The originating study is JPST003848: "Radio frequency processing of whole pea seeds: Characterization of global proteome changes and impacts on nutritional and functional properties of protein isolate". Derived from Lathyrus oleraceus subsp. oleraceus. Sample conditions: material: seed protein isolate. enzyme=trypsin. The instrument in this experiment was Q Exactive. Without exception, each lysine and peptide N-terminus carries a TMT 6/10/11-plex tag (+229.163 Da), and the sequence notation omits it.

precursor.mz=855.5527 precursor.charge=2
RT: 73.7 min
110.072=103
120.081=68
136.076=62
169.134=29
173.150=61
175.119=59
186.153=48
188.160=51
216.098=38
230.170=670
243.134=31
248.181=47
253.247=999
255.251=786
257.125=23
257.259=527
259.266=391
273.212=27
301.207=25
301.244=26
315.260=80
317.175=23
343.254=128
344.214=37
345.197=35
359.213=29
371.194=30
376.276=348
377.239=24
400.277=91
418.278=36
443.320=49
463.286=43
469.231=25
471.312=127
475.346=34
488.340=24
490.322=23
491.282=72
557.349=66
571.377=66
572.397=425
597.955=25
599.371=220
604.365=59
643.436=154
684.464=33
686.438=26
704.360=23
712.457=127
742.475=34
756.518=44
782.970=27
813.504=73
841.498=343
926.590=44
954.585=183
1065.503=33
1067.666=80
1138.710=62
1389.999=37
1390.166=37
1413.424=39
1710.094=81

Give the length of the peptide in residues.
Its length is 12 residues.

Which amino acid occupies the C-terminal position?
Lysine [K].

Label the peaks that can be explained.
[(376.28, "y1"), (475.35, "y2"), (572.40, "y3"), (643.44, "y4"), (756.52, "y5"), (343.25, "b1"), (400.28, "b2"), (471.31, "b3"), (599.37, "b4"), (712.46, "b5"), (841.50, "b6"), (954.59, "b7"), (1067.67, "b8"), (1138.71, "b9"), (315.26, "a1"), (443.32, "a3"), (571.38, "a4"), (684.46, "a5"), (813.50, "a6"), (926.59, "a7"), (1710.09, "precursor"), (257.13, "internal GAQ"), (371.19, "internal QLE"), (230.17, "whole tag")]

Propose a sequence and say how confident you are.
LGAQLEILAPVK
Certainty: 99%

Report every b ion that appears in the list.
b1, b2, b3, b4, b5, b6, b7, b8 and b9.

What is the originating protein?
60S ribosomal protein L13a-4 (KIW84_021002, A0A9D4Y6M9, Pisum sativum), residues 194 to 205.

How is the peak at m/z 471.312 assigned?
The m/z 471.312 peak is b3, meaning the first 3 residues (LGA), charge 1+.

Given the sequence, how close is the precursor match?
The calculated m/z is 855.5501, so the error is +3.0 ppm.